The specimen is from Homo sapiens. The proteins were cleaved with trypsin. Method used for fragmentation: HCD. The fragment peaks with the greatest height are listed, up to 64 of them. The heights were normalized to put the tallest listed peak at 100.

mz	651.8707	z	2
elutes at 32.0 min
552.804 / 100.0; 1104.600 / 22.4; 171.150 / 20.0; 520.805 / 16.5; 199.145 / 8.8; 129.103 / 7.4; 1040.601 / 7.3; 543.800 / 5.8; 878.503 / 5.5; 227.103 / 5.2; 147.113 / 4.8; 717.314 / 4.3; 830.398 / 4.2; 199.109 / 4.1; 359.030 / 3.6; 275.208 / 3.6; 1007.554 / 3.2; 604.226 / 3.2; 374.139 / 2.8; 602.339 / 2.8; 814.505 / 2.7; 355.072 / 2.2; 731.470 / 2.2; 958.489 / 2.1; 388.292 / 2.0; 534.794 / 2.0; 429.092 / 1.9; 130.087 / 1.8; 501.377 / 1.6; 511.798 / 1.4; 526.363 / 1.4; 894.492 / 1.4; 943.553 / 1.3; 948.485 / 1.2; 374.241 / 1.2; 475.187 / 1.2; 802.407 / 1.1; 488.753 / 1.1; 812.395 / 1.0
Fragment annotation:
  147.11 y1
  275.21 y2
  388.29 y3
  501.38 y4
  731.47 y6
  878.50 y7
  1007.55 y8
  1104.60 y9
  552.80 y9²⁺
  602.34 y10²⁺
  199.15 b2
  129.10 y1-H2O
  130.09 y1-NH3
  814.51 y7-CH4SO
  943.55 y8-CH4SO
  1040.60 y9-CH4SO
  520.81 y9-CH4SO²⁺
  543.80 y9-H2O²⁺
  171.15 a2
  199.11 int PE-CO
  227.10 int PE
  374.14 int PEM[+15.9949]
  475.19 int PEM[+15.9949]T
  604.23 int PEM[+15.9949]TE
  717.31 int PEM[+15.9949]TEI
Likeliest peptide: VVPEM[+15.9949]TEILKK (0.99)
Chemical formula: C58H103N13O18S
Share of listed intensity explained: 90%
From protein: Electron transfer flavoprotein subunit alpha, mitochondrial (ETFA, P13804)
Precursor neutral mass: 1301.727 Da